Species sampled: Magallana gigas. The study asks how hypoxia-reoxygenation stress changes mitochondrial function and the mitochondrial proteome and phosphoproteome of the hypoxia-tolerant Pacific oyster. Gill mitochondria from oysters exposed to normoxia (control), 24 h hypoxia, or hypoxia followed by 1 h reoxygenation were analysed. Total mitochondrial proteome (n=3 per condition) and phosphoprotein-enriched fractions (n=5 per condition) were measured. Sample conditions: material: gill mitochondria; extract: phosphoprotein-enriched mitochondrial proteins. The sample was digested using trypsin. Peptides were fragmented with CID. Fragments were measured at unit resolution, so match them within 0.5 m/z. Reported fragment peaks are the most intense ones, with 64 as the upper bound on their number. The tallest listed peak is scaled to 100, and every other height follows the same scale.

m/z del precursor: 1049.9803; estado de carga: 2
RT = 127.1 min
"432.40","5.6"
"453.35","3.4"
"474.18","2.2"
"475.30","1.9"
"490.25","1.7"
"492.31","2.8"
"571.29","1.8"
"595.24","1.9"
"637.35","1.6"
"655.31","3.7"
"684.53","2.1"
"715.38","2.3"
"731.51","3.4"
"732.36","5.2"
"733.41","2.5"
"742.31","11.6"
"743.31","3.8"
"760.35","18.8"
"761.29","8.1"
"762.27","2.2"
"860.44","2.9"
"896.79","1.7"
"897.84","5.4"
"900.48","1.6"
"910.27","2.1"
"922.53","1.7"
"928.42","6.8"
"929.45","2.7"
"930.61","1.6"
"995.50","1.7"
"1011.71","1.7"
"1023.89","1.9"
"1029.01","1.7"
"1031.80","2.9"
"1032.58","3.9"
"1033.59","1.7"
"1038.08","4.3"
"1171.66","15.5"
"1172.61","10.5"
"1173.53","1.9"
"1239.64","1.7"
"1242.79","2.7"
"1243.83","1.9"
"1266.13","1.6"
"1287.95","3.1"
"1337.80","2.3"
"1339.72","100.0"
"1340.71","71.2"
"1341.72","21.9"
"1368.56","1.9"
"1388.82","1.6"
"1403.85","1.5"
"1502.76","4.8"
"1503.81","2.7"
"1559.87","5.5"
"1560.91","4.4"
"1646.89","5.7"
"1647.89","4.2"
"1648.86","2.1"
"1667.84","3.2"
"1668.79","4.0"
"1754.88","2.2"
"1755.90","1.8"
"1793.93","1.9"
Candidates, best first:
- C(+71.04)MFSGYPAPDVEWISPTK 75%
Annotation: 432.40 -> y4, 731.51 -> y6, 860.44 -> y7, 1171.66 -> y10, 1242.79 -> y11, 1339.72 -> y12, 1502.76 -> y13, 1559.87 -> y14, 1646.89 -> y15, 453.35 -> b3, 760.35 -> b6, 928.42 -> b8, 1239.64 -> b11, 1667.84 -> b14, 1754.88 -> b15, 742.31 -> b6-H2O, 732.36 -> a6, 743.31 -> b6-H2O M+1, 761.29 -> b6 M+1, 929.45 -> b8 M+1, 1172.61 -> y10 M+1, 1243.83 -> y11 M+1, 1340.71 -> y12 M+1, 1503.81 -> y13 M+1, 1560.91 -> y14 M+1, 1647.89 -> y15 M+1, 1668.79 -> b14 M+1, 1755.90 -> b15 M+1